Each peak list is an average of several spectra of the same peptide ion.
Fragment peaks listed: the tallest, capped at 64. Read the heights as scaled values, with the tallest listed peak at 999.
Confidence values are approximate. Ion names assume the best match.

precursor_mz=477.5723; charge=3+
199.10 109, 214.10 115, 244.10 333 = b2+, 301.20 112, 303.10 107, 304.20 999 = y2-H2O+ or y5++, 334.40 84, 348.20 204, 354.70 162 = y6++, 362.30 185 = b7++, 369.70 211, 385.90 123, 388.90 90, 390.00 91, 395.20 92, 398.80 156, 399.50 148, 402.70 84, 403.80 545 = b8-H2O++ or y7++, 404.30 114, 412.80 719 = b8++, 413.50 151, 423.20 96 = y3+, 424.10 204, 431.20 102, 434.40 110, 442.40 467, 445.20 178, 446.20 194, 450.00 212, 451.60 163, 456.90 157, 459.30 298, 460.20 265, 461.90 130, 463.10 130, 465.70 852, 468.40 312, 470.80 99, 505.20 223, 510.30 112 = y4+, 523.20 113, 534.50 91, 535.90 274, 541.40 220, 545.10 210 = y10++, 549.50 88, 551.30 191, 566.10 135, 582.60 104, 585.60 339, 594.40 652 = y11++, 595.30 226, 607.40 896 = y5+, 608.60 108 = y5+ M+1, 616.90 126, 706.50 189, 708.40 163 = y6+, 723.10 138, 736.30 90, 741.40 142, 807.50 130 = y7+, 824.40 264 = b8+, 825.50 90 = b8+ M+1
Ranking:
- DQVSHGVTPSTFR [99%]
Modifications: none; Elemental formula: C61H95N19O21; Cleavages seen: 7 of 12; Taxon: Schizosaccharomyces pombe

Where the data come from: Origin (species): Schizosaccharomyces pombe. Fragmentation was carried out by CID. Expect fragment mass errors of up to 0.5 m/z.